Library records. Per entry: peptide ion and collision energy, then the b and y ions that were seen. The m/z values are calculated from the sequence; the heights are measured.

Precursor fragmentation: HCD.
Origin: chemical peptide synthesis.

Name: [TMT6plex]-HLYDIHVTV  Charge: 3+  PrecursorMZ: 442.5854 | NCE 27
- [110.071,510] imm(H)
- [118.086,60] y1
- [184.118,70] b1++
- [219.134,450] y2
- [240.660,30] b2++
- [318.202,20] y3
- [322.192,30] b3++
- [367.229,530] b1
- [379.705,240] b4++
- [436.247,80] b5++
- [455.261,40] y4
- [480.313,230] b2
- [504.777,1000] b6++
- [554.311,120] b7++
- [568.345,20] y5
- [604.835,50] b8++
- [643.377,20] b3
- [683.372,80] y6
- [758.403,220] b4
- [846.436,50] y7
- [871.488,480] b5
- [1008.546,10] b6

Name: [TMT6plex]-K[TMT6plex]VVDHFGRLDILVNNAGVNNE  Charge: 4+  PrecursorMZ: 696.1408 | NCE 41
- [148.060,80] y1
- [262.103,140] y2
- [294.218,80] b1++
- [343.752,130] b2++
- [376.146,50] y3
- [393.286,120] b3++
- [450.800,1000] b4++
- [466.619,40] b8+++
- [519.329,150] b5++
- [542.656,950] b10+++
- [580.350,430] b11+++
- [587.428,90] b1
- [592.863,40] b6++
- [618.045,740] b12+++
- [651.068,410] b13+++
- [686.497,50] b2
- [689.082,680] b14+++
- [699.424,60] b8++
- [727.097,390] b15+++
- [750.776,50] b16+++
- [769.783,20] b17+++
- [785.565,40] b3
- [813.480,570] b10++
- [870.022,290] b11++
- [900.592,270] b4
- [926.564,420] b12++
- [976.098,130] b13++
- [1033.120,190] b14++
- [1090.141,80] b15++
- [1154.171,30] b17++

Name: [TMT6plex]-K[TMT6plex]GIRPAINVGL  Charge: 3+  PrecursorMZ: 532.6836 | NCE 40
- [132.102,180] y1
- [189.123,200] y2
- [288.192,10] y3
- [294.218,10] b1++
- [379.270,20] b3++
- [457.321,70] b4++
- [505.847,20] b5++
- [541.366,130] b6++
- [597.908,180] b7++
- [654.929,1000] b8++
- [704.464,50] b9++
- [732.974,90] b10++
- [1308.852,10] b8

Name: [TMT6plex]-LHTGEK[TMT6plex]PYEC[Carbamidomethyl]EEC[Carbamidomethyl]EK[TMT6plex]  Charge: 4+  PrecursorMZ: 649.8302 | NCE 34
- [240.660,40] b2++
- [291.184,40] b3++
- [319.695,30] b4++
- [333.178,110] y3++
- [343.254,90] b1
- [375.566,160] b6+++
- [376.276,510] y1
- [384.216,80] b5++
- [407.917,70] b7+++
- [462.271,100] b8+++
- [480.313,120] b2
- [505.318,510] y2
- [542.236,20] y6++
- [558.629,160] b10+++
- [562.845,1000] b6++
- [581.361,30] b3
- [601.643,180] b11+++
- [611.371,30] b7++
- [644.657,140] b12+++
- [665.349,620] y3
- [692.903,190] b8++
- [698.001,20] b13+++
- [736.815,30] y9++
- [757.424,350] b9++
- [767.425,40] b5
- [794.392,240] y4
- [837.440,90] b10++
- [901.961,150] b11++
- [923.434,70] y5
- [966.482,140] b12++
- [1083.465,40] y6
- [1212.507,10] y7

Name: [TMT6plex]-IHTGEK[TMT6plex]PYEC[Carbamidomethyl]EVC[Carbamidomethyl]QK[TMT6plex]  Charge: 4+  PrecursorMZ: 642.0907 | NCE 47
- [240.660,230] b2++
- [291.184,130] b3++
- [319.695,120] b4++
- [332.686,60] y3++
- [343.254,720] b1
- [375.566,300] b6+++
- [376.276,1000] y1
- [384.216,190] b5++
- [407.917,100] b7+++
- [462.271,40] b8+++
- [480.313,410] b2
- [504.334,520] y2
- [562.845,630] b6++
- [581.361,80] b3
- [611.371,30] b7++
- [638.382,70] b4
- [664.365,620] y3
- [692.903,80] b8++
- [757.424,100] b9++
- [763.433,90] y4
- [767.425,170] b5
- [892.476,10] y5
- [901.961,20] b11++

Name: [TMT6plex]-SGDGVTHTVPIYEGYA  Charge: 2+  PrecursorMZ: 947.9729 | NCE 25
- [489.251,357] b3
- [492.751,143] b8++
- [542.285,286] b9++
- [590.812,71] b10++
- [602.246,107] y5
- [645.341,36] b5
- [647.354,357] b11++
- [728.885,250] b12++
- [746.388,36] b6
- [793.407,500] b13++
- [812.383,893] y7
- [821.917,428] b14++
- [883.447,143] b7
- [903.449,428] b15++
- [911.451,71] y8
- [984.495,214] b8
- [1083.563,1000] b9
- [1293.700,71] b11
- [1406.695,71] y13

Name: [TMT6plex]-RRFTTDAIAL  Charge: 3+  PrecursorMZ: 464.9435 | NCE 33
- [132.102,330] y1
- [203.139,220] y2
- [503.785,1000] b6++
- [504.280,470] y9++
- [539.304,980] b7++
- [595.846,550] b8++
- [631.364,250] b9++

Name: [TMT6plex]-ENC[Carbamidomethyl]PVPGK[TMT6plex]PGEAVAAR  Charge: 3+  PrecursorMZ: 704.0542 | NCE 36
- [175.119,269] y1
- [317.193,38] y3
- [359.213,154] b1
- [473.256,115] b2
- [487.299,154] y5
- [564.340,38] y9++
- [633.286,577] b3
- [641.377,1000] y11++
- [670.873,692] b8++
- [673.363,38] y7
- [690.912,38] y12++
- [730.339,77] b4
- [739.438,231] y13++
- [770.416,615] y8
- [812.432,192] b11++
- [819.453,115] y14++
- [829.408,385] b5
- [847.950,154] b12++
- [876.475,192] y15++
- [897.485,115] b13++
- [933.003,192] b14++
- [968.522,192] b15++
- [983.482,38] b7
- [1127.673,38] y9
- [1184.695,77] y10
- [1281.748,500] y11
- [1477.869,38] y13

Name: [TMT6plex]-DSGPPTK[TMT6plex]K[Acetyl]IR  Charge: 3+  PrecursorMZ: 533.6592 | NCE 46
- [175.119,710] y1
- [288.203,90] y2
- [345.197,450] b1
- [408.287,30] y4++
- [432.229,250] b2
- [458.309,80] y3
- [489.251,1000] b3
- [507.337,60] y6++
- [555.863,100] y7++
- [571.335,120] b7++
- [584.374,40] y8++
- [586.303,90] b4
- [627.890,110] y9++
- [656.387,30] b8++
- [784.404,40] b6
- [1013.667,70] y6

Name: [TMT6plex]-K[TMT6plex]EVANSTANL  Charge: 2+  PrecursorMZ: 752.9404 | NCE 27
- [246.145,90] y2
- [317.182,20] y3
- [418.230,20] y4
- [500.813,50] b5++
- [505.262,10] y5
- [544.329,110] b6++
- [587.428,30] b1
- [594.853,320] b7++
- [619.305,20] y6
- [630.372,740] b8++
- [687.393,1000] b9++
- [690.342,10] y7
- [716.471,30] b2
- [789.410,10] y8
- [815.539,40] b3
- [886.576,50] b4
- [1000.619,40] b5
- [1087.651,30] b6
- [1188.699,30] b7
- [1259.736,50] b8

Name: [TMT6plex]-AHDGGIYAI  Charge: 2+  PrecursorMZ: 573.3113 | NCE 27
- [132.102,30] y1
- [203.139,100] y2
- [334.172,170] b5++
- [366.202,90] y3
- [390.714,730] b6++
- [438.266,20] b2
- [472.245,1000] b7++
- [507.764,640] b8++
- [553.293,30] b3
- [610.315,10] b4
- [667.336,80] b5
- [780.420,290] b6
- [943.484,70] b7
- [1014.521,30] b8